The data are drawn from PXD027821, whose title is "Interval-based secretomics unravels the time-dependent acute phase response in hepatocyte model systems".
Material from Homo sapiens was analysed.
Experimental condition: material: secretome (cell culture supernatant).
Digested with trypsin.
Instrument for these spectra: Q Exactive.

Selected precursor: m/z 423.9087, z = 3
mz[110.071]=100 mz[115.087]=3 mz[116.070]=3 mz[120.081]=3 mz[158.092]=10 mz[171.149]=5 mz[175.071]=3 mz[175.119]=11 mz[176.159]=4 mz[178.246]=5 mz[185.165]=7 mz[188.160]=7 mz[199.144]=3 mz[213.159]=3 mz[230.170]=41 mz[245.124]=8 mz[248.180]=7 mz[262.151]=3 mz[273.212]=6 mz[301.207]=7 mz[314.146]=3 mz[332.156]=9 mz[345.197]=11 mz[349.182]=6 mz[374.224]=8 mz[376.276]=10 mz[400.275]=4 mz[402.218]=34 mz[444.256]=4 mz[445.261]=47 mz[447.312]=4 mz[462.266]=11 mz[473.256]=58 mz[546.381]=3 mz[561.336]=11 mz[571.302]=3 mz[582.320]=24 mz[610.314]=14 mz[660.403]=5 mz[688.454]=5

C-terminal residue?
R = arginine.

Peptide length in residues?
It has 10 residues.

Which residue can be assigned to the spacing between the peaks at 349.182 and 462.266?
The gap equals 113.084 and corresponds to leucine or isoleucine (L/I), which has a residue mass of 113.084.

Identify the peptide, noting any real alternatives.
[+229.1629]-DGAHVVISSR 99%

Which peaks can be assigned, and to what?
ion	m/z
Imm-H	110.071
y1-17	158.092
int(VV-28)	171.149
int(SS)	175.071
y1	175.119
int(VI-28)	185.165
int(VV)	199.144
int(VI)	213.159
whole tag	230.170
y2-17	245.124
y2	262.151
y3-17	332.156
b1	345.197
y3	349.182
a2	374.224
b2	402.218
y4-18	444.256
a3	445.261
y4	462.266
b3	473.256
y5	561.336
a4	582.320
b4	610.314
y6	660.403

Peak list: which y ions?
y1, y2, y3, y4, y5 and y6.